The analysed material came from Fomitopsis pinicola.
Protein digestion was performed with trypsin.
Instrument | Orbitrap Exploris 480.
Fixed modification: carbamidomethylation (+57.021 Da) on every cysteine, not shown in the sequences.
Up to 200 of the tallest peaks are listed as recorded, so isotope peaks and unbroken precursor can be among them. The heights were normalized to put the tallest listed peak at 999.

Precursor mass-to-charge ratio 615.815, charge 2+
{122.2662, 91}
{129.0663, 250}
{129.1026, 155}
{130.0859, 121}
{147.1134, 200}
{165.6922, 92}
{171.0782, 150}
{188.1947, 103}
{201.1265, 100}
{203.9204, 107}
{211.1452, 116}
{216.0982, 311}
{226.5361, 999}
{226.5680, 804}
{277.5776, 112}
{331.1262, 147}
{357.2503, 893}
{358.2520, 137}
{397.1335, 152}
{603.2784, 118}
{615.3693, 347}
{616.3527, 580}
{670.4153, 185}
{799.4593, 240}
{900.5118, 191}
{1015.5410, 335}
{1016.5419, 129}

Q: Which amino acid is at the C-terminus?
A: K, that is, lysine.

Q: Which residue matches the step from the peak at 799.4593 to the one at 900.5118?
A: The residue matching the gap of 101.0525 is threonine (T), residue mass 101.0477.

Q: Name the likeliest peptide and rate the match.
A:
1) TNDTEALEPLK - 0.99

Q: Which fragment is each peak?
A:
| m/z | ion |
|---|---|
| 147.1134 | y1 |
| 357.2503 | y3 |
| 670.4153 | y6 |
| 799.4593 | y7 |
| 900.5118 | y8 |
| 1015.5410 | y9 |
| 216.0982 | b2 |
| 331.1262 | b3 |
| 129.1026 | y1-H2O |
| 130.0859 | y1-NH3 |
| 211.1452 | int PL |
| 358.2520 | y3 13C |
| 1016.5419 | y9 13C |

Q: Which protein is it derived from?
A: Cytoskeleton assembly control protein (FOMPIDRAFT_1144834, S8EA64, Fomitopsis schrenkii), residues 236 to 246.

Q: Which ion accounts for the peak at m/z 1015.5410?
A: The ion at m/z 1015.5410 is y9, corresponding to the last 9 residues (DTEALEPLK), charge 1+.